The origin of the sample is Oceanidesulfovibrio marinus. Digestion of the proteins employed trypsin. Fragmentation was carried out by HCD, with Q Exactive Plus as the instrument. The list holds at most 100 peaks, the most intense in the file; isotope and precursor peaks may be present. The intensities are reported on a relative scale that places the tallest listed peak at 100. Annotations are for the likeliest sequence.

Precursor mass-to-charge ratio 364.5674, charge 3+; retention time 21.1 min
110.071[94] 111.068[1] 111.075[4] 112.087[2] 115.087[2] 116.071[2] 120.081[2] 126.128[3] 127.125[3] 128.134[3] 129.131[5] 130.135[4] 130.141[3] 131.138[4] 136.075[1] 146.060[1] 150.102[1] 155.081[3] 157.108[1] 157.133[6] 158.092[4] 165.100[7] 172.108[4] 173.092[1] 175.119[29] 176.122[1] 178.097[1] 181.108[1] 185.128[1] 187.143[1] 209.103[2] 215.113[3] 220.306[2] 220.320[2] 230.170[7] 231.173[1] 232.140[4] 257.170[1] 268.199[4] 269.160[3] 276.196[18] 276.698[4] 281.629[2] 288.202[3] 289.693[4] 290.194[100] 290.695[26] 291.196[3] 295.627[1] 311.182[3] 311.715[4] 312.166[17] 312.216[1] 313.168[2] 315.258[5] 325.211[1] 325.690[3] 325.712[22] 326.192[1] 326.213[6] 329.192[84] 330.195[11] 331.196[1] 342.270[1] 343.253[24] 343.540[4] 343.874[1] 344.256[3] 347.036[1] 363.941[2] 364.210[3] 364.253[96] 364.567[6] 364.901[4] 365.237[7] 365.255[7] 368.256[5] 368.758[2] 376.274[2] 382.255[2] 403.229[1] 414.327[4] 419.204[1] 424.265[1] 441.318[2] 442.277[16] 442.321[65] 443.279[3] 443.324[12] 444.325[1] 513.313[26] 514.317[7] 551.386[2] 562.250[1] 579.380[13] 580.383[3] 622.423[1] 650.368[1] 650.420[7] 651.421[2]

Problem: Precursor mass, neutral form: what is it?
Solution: Neutral mass = 3 × (m/z − 1.00728) = 1090.680 Da.

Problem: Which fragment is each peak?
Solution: y1 +R 175.12 | y2 +G 232.14 | y3 +P 329.19 | y3^2 165.10 | y4 +I 442.28 | y5 +A 513.31 | y6 +H 650.37 | y6^2 325.69 | b1 +[+229.1629]-I 343.25 | b2 +V 442.32 | b3 +H 579.38 | b3^2 290.19 | b4 +A 650.42 | b4^2 325.71 | b5^2 +I 382.26 | y1-H2O 157.11 | y1-NH3 158.09 | y2-NH3 215.11 | y3-H2O 311.18 | y3-NH3 312.17 | y4-H2O 424.27 | a1 315.26 | a2 414.33 | a3 551.39 | a4 622.42 | precursor^3 364.57 | int PG 155.08 | int AI-CO 157.13 | int HA-CO 181.11 | int AI 185.13 | int HA 209.10 | imm(H) 110.07 | imm(R-NH3) 112.09 | tag ion 230.17 | reporter 126.13 | reporter 127.13 | reporter 128.13 | reporter 129.13 | reporter 130.14 | reporter 130.14 | reporter 131.14 | imm(H) iso1 111.08 | y1 iso1 176.12 | tag ion iso1 231.17 | b3^2 iso1 290.70 | b3^2 iso2 291.20 | y3-NH3 iso1 313.17 | y6^2 iso1 326.19 | b4^2 iso1 326.21 | y3 iso1 330.20 | y3 iso2 331.20 | b1 iso1 344.26 | precursor^3 iso1 364.90 | y4 iso1 443.28 | b2 iso1 443.32 | b2 iso2 444.33 | y5 iso1 514.32 | b3 iso1 580.38 | b4 iso1 651.42

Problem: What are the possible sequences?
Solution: [+229.1629]-IVHAIPGR, probability 0.99

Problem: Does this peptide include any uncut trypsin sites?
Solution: No site was missed.

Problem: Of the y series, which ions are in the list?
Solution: y1, y2, y3, y4, y5 and y6.